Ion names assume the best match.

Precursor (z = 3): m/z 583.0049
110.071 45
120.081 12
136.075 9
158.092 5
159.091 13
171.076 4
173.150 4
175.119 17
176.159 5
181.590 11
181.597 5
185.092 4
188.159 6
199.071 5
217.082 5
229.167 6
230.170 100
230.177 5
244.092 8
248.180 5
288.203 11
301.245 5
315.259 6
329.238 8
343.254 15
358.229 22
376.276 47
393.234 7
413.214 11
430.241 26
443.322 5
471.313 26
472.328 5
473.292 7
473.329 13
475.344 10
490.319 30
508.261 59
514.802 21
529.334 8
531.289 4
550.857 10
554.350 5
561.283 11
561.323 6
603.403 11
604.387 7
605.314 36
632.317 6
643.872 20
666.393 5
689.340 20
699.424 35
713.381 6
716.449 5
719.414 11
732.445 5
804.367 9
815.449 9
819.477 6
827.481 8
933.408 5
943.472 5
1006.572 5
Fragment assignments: 376.276 (y(1) +K[TMT6plex]), 490.319 (y(2) +N), 603.403 (y(3) +I), 732.445 (y(4) +E), 819.477 (y(5) +S), 358.229 (b(1) +[TMT6plex]-Q), 471.313 (b(2) +I), 699.424 (b(4) +LD), 827.481 (b(5) +Q), 473.292 (y(2)-NH3), 443.322 (a(2)), 230.170 (tag ion)
What it could be:
1. [TMT6plex]-QILDQTSEINK[TMT6plex] - very high
Mods: a TMT 6/10/11-plex tag on the N-terminus and a TMT 6/10/11-plex tag on K11
Chemical formula: C70[13C]8H133N17[15N]2O25
Theoretical neutral mass: 1745.9929 Da
Error: -0.0 ppm
Intensity explained: 35%
Bonds covered: 9 of 10
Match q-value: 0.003
Precursor neutral mass: 1745.993 Da
Further peaks fit a co-eluting peptide: [TMT6plex]-YDPPLEDGAMPSAR [z=3] - 175.119 (y(1)), 430.241 (y(4)), 508.261 (b(2)), 561.283 (y(5)), 605.314 (b(3)), 632.317 (y(6)), 689.340 (y(7)), 804.367 (y(8)), 815.449 (b(5)), 933.408 (y(9))

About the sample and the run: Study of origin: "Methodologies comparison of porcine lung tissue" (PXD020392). Taxon: Sus scrofa domesticus. Lung proteins extracted by boiling in SDS/NP-40 lysis buffer, BCA and in-gel quantitation, TMT 11-plex labelling, peptide fractionation, Orbitrap LC-MS with MS2, SPS-MS3 or RTS-MS3 acquisition. Sample conditions: material: lung tissue; tmt mix: control and hydrogen sulfide inhalation lung samples; fraction: fraction 4. Protease used: trypsin. Tandem mass spectra were obtained on Orbitrap Fusion Lumos by means of HCD fragmentation.